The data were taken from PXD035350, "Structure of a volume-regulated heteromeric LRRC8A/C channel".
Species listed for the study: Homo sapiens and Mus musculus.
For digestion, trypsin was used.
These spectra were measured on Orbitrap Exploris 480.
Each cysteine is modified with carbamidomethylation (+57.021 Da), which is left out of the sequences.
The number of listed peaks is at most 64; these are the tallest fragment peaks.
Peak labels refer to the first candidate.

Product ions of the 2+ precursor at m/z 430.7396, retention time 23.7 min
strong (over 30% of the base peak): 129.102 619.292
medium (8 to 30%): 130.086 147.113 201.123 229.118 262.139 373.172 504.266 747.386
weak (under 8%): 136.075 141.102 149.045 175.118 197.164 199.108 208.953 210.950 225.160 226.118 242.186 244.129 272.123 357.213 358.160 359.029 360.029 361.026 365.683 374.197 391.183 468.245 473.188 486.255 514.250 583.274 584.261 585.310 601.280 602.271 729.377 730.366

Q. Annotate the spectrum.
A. {"147.113": "y1", "262.139": "y2", "391.183": "y3", "504.266": "y4", "619.292": "y5", "747.386": "y6", "374.197": "y6^2", "242.186": "b2", "357.213": "b3", "129.102": "y1-18", "130.086": "y1-17", "244.129": "y2-18", "373.172": "y3-18", "486.255": "y4-18", "601.280": "y5-18", "602.271": "y5-17", "729.377": "y6-18", "730.366": "y6-17", "365.683": "y6-17^2", "225.160": "b2-17", "201.123": "internal DL-28", "229.118": "internal DL", "358.160": "internal DLE", "473.188": "internal DLED"}

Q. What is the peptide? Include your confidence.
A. LKDLEDK
ID confidence: highly likely, 90%

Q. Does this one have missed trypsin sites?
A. Uncut after K2; total 1.

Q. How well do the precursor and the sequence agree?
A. Taking 430.7398 as the calculated m/z, the error equals -0.5 ppm.

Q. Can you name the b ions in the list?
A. b2 and b3.

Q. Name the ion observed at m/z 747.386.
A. m/z 747.386 is labelled y6, which refers to the last 6 residues (KDLEDK), charge 1+.